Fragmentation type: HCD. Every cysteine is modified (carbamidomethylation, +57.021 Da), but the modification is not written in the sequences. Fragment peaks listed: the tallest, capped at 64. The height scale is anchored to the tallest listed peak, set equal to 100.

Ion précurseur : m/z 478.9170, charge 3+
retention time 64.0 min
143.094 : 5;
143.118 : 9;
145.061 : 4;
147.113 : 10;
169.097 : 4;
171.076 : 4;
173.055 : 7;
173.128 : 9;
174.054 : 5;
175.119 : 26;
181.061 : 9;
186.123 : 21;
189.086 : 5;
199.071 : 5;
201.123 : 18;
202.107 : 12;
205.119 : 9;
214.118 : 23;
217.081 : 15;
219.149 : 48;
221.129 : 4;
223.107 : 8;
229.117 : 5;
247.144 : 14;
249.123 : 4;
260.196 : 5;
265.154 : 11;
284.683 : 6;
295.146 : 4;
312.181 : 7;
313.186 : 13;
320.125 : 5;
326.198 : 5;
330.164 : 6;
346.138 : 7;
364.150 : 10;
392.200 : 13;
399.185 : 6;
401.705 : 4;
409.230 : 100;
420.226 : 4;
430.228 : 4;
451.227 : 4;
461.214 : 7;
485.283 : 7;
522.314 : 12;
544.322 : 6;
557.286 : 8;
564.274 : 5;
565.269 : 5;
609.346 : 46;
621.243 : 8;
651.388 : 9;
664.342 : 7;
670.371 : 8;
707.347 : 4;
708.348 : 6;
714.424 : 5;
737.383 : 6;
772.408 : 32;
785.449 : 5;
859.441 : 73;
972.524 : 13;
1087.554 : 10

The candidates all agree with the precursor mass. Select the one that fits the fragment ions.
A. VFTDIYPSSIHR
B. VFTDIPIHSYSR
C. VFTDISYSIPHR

Select C (VFTDISYSIPHR).

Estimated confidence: 99%
Ion assignments: 409.23: y3, 859.44: y7, 219.15: a2, 609.35: y5, 772.41: y6, 175.12: y1, 201.12: int. IS, 217.08: int. TD, 247.14: b2, 392.20: y3-NH3, 972.52: y8, 522.31: y4, 364.15: int. FTD, 1087.55: y9, 205.12: y3++, 173.13: int. IS-CO, 346.14: int. FTD-H2O, 312.18: y2, 330.16: int. TDI, 199.07: int. TD-H2O, 189.09: int. TD-CO, 229.12: int. DI, 249.12: int. FT, 430.23: y7++, 221.13: int. FT-CO